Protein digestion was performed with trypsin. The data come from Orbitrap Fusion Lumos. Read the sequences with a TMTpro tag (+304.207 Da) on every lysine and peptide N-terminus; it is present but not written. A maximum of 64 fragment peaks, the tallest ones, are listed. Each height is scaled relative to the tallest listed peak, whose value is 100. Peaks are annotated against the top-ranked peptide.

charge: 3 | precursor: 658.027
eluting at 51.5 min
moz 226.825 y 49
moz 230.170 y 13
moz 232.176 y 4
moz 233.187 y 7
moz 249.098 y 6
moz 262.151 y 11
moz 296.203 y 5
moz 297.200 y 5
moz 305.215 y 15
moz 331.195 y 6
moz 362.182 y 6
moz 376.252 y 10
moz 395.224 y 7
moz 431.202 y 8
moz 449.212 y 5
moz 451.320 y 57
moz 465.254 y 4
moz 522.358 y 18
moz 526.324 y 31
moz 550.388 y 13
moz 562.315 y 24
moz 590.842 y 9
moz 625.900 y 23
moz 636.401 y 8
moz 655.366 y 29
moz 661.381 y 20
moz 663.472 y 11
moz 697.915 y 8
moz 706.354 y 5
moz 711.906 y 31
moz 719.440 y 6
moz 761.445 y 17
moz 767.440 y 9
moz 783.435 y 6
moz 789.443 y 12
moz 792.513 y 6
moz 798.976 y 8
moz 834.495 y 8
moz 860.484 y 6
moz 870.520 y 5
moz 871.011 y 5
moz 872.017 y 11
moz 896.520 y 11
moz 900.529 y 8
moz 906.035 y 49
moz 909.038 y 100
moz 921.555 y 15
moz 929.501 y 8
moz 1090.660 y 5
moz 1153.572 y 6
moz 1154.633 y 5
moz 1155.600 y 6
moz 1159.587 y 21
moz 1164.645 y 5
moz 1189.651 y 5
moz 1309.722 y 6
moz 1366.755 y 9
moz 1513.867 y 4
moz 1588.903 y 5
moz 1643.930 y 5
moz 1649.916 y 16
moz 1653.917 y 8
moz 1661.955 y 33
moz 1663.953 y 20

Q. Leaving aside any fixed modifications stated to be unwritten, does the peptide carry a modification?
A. Yes - oxidation on M10.

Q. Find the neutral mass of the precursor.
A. 1971.059 Da, i.e. (m/z − 1.00728) × 3.

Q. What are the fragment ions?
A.
451.320,y1+
522.358,y2+
783.435,y4+
562.315,b2+
661.381,b3+
789.443,b4+
860.484,b5+
1189.651,b8+
719.440,y4-CH4SO+
929.501,b6-H2O+
761.445,a4+
305.215,intact tag

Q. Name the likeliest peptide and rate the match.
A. {"EQVQASLENM(ox)AK": "very strong"}

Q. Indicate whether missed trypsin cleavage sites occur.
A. No, none.

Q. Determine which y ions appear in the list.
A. y1, y2 and y4.